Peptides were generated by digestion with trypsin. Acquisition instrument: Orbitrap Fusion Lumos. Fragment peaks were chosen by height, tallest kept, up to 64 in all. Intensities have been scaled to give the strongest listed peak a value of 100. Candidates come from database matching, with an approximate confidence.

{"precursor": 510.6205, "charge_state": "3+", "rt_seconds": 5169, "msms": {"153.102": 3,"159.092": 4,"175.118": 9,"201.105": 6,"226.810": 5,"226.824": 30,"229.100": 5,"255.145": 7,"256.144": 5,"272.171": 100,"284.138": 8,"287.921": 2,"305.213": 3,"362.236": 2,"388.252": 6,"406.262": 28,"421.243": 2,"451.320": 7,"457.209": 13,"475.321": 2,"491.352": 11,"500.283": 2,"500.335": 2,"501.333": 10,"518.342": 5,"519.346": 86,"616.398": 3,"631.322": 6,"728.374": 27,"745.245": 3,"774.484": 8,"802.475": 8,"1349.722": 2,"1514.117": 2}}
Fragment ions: y1 +R (175.12), y2 +P (272.17), y4 +LD (500.28), y5 +M (631.32), y6 +P (728.37), b1 +[TMTpro]-T (406.26), b2 +L (519.35), b3 +P (616.40), b4 +W (802.48), y2-NH3 (255.15), b2-H2O (501.33), a2 (491.35), a4 (774.48), PM-CO internal (201.11), PM internal (229.10), PW-CO internal (256.14), PW internal (284.14), PMLD internal (457.21), imm W (159.09), cleaved tag (305.21)
ID: [TMTpro]-TLPWPMLDPR (almost certain)
Mass error: +0.0 ppm | Precursor neutral mass: 1528.840 Da | Residues whose order the peaks leave open: L7-D8